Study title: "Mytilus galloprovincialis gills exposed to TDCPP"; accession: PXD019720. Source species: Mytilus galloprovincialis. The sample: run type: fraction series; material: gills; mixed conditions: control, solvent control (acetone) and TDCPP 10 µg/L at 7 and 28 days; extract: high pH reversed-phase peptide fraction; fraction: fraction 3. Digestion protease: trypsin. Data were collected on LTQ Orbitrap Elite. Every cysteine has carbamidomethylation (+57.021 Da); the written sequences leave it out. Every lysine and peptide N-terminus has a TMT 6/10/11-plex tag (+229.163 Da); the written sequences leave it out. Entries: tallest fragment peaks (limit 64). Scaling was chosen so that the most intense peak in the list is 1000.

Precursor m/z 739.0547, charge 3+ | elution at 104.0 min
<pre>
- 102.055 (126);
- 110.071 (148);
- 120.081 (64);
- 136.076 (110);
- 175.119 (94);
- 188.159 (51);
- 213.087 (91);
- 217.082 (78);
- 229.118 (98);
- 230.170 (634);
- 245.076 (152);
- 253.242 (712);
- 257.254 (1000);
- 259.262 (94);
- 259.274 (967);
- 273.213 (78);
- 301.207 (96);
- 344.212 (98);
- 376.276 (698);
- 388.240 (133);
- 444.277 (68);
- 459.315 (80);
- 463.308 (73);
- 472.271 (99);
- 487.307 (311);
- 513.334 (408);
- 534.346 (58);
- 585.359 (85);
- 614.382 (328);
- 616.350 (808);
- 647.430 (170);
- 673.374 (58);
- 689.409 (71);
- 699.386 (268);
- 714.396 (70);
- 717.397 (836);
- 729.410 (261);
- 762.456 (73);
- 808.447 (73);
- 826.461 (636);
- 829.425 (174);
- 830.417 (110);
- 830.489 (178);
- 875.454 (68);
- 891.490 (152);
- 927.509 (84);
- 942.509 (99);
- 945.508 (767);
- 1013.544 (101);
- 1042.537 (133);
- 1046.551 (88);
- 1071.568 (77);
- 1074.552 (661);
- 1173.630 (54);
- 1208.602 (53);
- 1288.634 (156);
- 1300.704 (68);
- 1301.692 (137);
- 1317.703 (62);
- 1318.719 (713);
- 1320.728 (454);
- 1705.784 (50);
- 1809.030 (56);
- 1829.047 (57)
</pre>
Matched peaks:
m/z 376.276: y1
m/z 513.334: y2
m/z 614.382: y3
m/z 729.410: y4
m/z 826.461: y5
m/z 927.509: y6
m/z 1042.537: y7
m/z 301.207: b1
m/z 388.240: b2
m/z 487.307: b3
m/z 616.350: b4
m/z 717.397: b5
m/z 830.489: b6
m/z 945.508: b7
m/z 1074.552: b8
m/z 1173.630: b9
m/z 808.447: y5-H2O
m/z 699.386: b5-H2O
m/z 273.213: a1
m/z 459.315: a3
m/z 1046.551: a8
m/z 213.087: int PD
m/z 217.082: int DT
m/z 229.118: int VE
m/z 245.076: int DE
m/z 102.055: E immonium
m/z 110.071: H immonium
m/z 230.170: whole tag
Sequence: ASVETLDEVDTPDTHK
Estimated probability: 99%
Mods: only the fixed ones; Chemical formula: C89[13C]8H157N21[15N]2O35; Monoisotopic mass: 2214.1422 Da; Explained intensity: 56%; Taxon: Mytilus galloprovincialis; Neutral mass: 2214.142 Da; Order not shown by the fragments: none